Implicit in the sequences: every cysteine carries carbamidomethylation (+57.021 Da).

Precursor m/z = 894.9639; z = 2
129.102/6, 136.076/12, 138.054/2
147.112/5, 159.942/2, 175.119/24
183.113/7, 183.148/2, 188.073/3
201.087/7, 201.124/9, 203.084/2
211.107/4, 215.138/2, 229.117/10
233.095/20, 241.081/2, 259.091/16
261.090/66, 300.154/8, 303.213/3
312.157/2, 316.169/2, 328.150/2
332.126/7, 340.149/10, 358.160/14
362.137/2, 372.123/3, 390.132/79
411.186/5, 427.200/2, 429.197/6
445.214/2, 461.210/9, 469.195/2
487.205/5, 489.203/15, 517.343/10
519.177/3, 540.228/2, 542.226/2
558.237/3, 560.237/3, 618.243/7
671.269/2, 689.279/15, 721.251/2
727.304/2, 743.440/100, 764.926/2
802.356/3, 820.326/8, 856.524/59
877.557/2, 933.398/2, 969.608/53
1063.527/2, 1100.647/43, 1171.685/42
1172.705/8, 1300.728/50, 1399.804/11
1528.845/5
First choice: MEEVEAMLLPETLKR (almost certain)
Formula: C77H133N19O25S2
Theoretical neutral mass: 1787.9161 Da
Bond coverage: 11 of 14
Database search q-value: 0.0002
Source protein: Alpha-1-antichymotrypsin (SERPINA3, P01011)
Protein positions: 284-298
Order not fixed by the main ion series: M1-E2, P10-E11, T12-L13
Peak identities:
129.102/6 = ?, 136.076/12 = ?, 138.054/2 = ?
147.112/5 = ?, 159.942/2 = ?, 175.119/24 = y1
183.113/7 = ?, 183.148/2 = ?, 188.073/3 = ?
201.087/7 = int EA, 201.124/9 = int EV-CO, 203.084/2 = int AM
211.107/4 = int EV-H2O, 215.138/2 = int TL, 229.117/10 = int EV
233.095/20 = a2, 241.081/2 = int EE-H2O, 259.091/16 = int EE
261.090/66 = b2, 300.154/8 = int VEA, 303.213/3 = y2
312.157/2 = ?, 316.169/2 = int AML, 328.150/2 = int PET
332.126/7 = int EAM, 340.149/10 = int EEV-H2O, 358.160/14 = int EEV
362.137/2 = a3, 372.123/3 = b3-H2O, 390.132/79 = b3
411.186/5 = ?, 427.200/2 = ?, 429.197/6 = int EVEA
445.214/2 = int EAML, 461.210/9 = ?, 469.195/2 = ?
487.205/5 = int EEVE, 489.203/15 = b4, 517.343/10 = y4
519.177/3 = ?, 540.228/2 = ?, 542.226/2 = ?
558.237/3 = ?, 560.237/3 = ?, 618.243/7 = b5
671.269/2 = b6-H2O, 689.279/15 = b6, 721.251/2 = ?
727.304/2 = ?, 743.440/100 = y6, 764.926/2 = y13++
802.356/3 = ?, 820.326/8 = b7, 856.524/59 = y7
877.557/2 = ?, 933.398/2 = b8, 969.608/53 = y8
1063.527/2 = ?, 1100.647/43 = y9, 1171.685/42 = y10
1172.705/8 = ?, 1300.728/50 = y11, 1399.804/11 = y12
1528.845/5 = y13

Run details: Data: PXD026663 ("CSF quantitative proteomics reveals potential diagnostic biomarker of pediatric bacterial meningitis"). Sample origin: Homo sapiens. Recorded for this sample: material: cerebrospinal fluid. For digestion, trypsin was used. Run on Q Exactive. The peak lists were processed by MaxQuant, which moves fragments of known charge to their 1+ m/z.